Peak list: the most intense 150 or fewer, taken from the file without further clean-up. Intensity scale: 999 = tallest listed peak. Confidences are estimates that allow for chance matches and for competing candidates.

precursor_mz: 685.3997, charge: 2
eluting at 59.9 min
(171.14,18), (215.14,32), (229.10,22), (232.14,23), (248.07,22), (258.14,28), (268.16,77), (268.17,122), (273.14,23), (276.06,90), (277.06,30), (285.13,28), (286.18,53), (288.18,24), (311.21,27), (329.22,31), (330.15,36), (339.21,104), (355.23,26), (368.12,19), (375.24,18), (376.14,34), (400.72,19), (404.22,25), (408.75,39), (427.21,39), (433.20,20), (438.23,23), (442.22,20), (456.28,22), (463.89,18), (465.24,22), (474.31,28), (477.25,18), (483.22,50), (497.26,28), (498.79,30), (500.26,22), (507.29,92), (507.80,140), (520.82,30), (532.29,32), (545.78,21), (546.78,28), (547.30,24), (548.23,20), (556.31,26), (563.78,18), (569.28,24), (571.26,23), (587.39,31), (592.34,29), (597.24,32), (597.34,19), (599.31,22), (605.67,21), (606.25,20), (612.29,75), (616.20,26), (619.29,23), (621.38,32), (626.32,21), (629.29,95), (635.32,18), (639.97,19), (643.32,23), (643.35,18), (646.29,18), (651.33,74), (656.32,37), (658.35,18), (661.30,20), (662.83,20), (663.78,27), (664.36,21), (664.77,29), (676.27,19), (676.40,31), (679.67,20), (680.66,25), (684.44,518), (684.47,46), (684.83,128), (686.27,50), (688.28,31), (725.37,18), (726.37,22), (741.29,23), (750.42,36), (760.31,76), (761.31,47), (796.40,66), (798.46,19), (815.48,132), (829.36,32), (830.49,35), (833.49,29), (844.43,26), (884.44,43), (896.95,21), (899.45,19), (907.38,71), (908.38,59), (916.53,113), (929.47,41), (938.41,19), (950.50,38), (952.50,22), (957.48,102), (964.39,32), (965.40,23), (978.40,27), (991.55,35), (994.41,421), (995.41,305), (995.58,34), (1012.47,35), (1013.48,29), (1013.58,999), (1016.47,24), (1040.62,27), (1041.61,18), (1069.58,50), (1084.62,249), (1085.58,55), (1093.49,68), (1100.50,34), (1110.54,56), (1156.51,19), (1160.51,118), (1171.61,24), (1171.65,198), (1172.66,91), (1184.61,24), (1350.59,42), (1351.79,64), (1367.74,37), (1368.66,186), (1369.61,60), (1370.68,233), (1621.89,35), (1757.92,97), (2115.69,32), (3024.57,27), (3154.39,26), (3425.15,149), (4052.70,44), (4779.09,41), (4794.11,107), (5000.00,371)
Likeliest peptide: VVSAPTMPIVISR, confident, 99%
PTMs: none
Cleavages seen: 8 of 12
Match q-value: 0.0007
Measured neutral mass: 1368.785 Da
Stretches of unproven order: M7-P8, I11-R13
Peak assignments: 258.14 [int VSA], 268.17 [b3-H2O+], 286.18 [b3+], 330.15 [int PTM], 339.21 [b4-H2O+], 375.24 [y3+], 474.31 [y4+], 507.29 [y9++], 587.39 [y5+], 676.40 [parent-H2O++], 798.46 [y7-NH3+], 815.48 [y7+], 916.53 [y8+], 995.58 [y9-H2O+], 1013.58 [y9+], 1084.62 [y10+], 1171.65 [y11+], 1172.66 [y11+ isotope]

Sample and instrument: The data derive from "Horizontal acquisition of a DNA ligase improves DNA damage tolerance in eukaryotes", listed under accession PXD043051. Biological source: Adineta vaga. Conditions of this sample: material: whole animal soluble protein extract. Digested with trypsin. Analysis was carried out on timsTOF Pro.